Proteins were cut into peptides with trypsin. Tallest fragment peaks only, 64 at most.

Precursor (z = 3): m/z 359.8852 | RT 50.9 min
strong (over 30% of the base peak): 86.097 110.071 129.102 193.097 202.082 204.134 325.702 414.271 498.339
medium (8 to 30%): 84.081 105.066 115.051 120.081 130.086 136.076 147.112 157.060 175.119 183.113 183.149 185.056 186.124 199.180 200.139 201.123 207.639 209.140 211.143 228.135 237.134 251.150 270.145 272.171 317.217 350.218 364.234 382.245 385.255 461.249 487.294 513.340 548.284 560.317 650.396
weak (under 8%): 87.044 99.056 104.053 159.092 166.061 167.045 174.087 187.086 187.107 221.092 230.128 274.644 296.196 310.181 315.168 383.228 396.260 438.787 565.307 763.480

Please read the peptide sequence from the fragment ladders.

Taking the precursor at m/z 359.8852 with its charge of 3+, we get a neutral mass of 1076.634 Da.

y series, reading in from the C-terminus, initial value water plus a proton (19.018):
y1 147.112: +128.094 = K
y2 204.134: +57.022 = G
y3 317.217: +113.083 = L/I
y4 414.271: +97.054 = P
y5 513.340: +99.069 = V
y6 650.396: +137.056 = H
y7 763.480: +113.084 = L/I
Delta mass, final y ion to intact peptide (MH+): 314.16 = possibly K + W (order not shown)

For the b series, read from the N-terminus and start from a proton (1.007):
b2 202.082: +201.075 = possibly N + S (order not shown)
b3 315.168: +113.086 = L/I
b5 565.307: +250.139 = possibly H + L/I (order not shown)

Putting the steps together: <201.075>LLHVPLGK. This is not a full sequence. L stands for leucine or isoleucine, which have the same mass.

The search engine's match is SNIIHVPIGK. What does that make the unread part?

The gap of 201.075 is SN, calculated 201.075.
Peptide mass: 1076.634 Da (calculated).

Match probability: 99%
Interpreted peaks: imm(K-17) at 84.081 | imm(L/I) at 86.097 | imm(H) at 110.071 | y1-18 at 129.102 | y1-17 at 130.086 | y1 at 147.112 | a2 at 174.087 | int(PI-28) at 183.149 | b2-17 at 185.056 | y2-18 at 186.124 | y2-17 at 187.107 | int(NI-28) at 200.139 | b2 at 202.082 | y2 at 204.134 | y4^2 at 207.639 | int(HV-28) at 209.140 | int(PI) at 211.143 | int(NI) at 228.135 | int(HV) at 237.134 | int(IH) at 251.150 | b5-17^2 at 274.644 | b3 at 315.168 | y3 at 317.217 | y6^2 at 325.702 | int(IHV) at 350.218 | int(IIH) at 364.234 | y7^2 at 382.245 | y4-18 at 396.260 | y4 at 414.271 | y8^2 at 438.787 | y9-17^2 at 487.294 | y5 at 513.340 | b5-17 at 548.284 | b5 at 565.307 | y6 at 650.396 | y7 at 763.480